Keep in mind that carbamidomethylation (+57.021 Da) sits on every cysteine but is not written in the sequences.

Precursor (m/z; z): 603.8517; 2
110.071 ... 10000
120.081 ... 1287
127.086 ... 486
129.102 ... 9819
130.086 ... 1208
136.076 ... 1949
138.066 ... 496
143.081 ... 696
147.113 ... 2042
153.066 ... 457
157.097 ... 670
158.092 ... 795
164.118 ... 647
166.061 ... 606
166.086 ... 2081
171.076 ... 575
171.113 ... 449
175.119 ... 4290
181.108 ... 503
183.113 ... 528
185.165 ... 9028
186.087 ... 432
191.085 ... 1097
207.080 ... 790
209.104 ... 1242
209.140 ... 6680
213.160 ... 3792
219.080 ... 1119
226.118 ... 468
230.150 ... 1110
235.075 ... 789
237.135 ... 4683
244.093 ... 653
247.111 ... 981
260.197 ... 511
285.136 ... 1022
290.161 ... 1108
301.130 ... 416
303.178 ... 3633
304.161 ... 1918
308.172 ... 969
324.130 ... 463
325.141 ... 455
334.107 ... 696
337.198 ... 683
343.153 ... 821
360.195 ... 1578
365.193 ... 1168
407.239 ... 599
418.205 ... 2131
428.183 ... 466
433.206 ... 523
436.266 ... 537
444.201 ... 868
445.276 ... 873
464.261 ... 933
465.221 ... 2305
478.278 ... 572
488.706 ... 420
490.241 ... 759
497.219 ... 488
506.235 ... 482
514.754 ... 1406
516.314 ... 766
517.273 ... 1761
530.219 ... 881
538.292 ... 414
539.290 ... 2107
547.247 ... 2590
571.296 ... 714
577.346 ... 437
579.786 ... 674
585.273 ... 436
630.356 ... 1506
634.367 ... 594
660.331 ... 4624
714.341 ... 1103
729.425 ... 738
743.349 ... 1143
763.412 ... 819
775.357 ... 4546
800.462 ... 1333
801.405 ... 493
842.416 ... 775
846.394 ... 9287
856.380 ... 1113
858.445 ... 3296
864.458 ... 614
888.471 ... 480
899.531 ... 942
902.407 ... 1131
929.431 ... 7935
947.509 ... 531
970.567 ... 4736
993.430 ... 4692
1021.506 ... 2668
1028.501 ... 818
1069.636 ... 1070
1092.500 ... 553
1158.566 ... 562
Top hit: HVAVAVNAGQIK (secure, 99%)
Elemental formula: C53H91N17O15; Calculated mass: 1205.6881 Da; Error: +0.7 ppm; Intensity explained: 30%; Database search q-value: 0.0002; Measured neutral mass: 1205.689 Da; Residues the ladder does not order: G9-Q10
Identified fragments:
110.071	imm. H
129.102	y1-H2O
130.086	y1-NH3
147.113	y1
209.140	a2
237.135	b2
260.197	y2
290.161	b3-H2O
308.172	b3
407.239	b4
445.276	y4
478.278	b5
516.314	y5
577.346	b6
630.356	y6
729.425	y7
800.462	y8
899.531	y9
947.509	b10
970.567	y10
1069.636	y11

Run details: Protein digestion was performed with trypsin. The instrument in this experiment was Orbitrap Exploris 480; ions were fragmented by HCD.